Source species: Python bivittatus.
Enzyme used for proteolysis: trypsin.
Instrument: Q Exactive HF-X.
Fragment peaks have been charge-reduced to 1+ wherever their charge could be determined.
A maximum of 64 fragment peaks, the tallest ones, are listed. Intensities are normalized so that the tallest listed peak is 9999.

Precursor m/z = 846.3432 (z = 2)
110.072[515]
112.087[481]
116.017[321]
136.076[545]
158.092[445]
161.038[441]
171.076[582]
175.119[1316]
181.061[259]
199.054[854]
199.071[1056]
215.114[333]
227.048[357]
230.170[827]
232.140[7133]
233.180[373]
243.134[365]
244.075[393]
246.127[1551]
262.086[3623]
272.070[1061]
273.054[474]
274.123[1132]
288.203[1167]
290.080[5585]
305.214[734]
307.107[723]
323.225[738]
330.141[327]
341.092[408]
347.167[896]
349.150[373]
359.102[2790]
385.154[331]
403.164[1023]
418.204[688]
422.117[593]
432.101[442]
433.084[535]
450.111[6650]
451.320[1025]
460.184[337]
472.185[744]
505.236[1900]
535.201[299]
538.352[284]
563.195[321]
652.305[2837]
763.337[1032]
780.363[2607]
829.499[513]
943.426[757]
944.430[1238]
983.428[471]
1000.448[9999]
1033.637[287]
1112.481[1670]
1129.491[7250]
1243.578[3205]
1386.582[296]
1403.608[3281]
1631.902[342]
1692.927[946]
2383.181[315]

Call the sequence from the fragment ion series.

Precursor (2+) at m/z 846.3432: neutral mass 1690.672 Da.

y series, read from the C-terminus, starting from water plus a proton (19.018):
y1 175.119: +156.101 = R
y2 232.140: +57.021 = G
y3 347.167: +115.027 = D
y4 418.204: +71.037 = A
y5 505.236: +87.032 = S
y6 652.305: +147.069 = F
y7 780.363: +128.058 = Q
y8 943.426: +163.063 = Y
y9 1000.448: +57.022 = G
y10 1129.491: +129.043 = E
Step from the last y ion to MH+: 562.19 = unidentified residues

b ions: N-terminus first, starting mass one proton (1.007):
b2 290.080: +289.073 = maybe C(+57.02) + E; order not shown
b3 450.111: +160.031 = C(+57.02)
b4 563.195: +113.084 = L/I

These steps get as far as [gap 289.073]C[Carbamidomethyl]LEGYQFSADGR, leaving the gaps open. L = Leu or Ile.

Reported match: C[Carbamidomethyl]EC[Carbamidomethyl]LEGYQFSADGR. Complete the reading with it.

289.073 = C[Carbamidomethyl]E (calculated 289.073)
The peptide's calculated mass is 1690.672 Da.

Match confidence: 99%
Fragment ions:
- y1, 175.12
- y2, 232.14
- y3, 347.17
- y4, 418.20
- y5, 505.24
- y6, 652.31
- y7, 780.36
- y8, 943.43
- y9, 1000.45
- y10, 1129.49
- b2, 290.08
- b3, 450.11
- b4, 563.20
- y1-NH3, 158.09
- y2-NH3, 215.11
- y3-NH3, 330.14
- y7-NH3, 763.34
- y9-NH3, 983.43
- b2-H2O, 272.07
- b3-H2O, 432.10
- a2, 262.09
- a3, 422.12
- a4, 535.20
- int(LE), 243.13
- int(C[Carbamidomethyl]L-CO), 246.13
- int(C[Carbamidomethyl]L), 274.12
- int(GYQ), 349.15
- int(EC[Carbamidomethyl]L-H2O), 385.15
- int(EC[Carbamidomethyl]L), 403.16
- int(C[Carbamidomethyl]LEG), 460.18
- immonium R-NH3, 112.09
- immonium Y, 136.08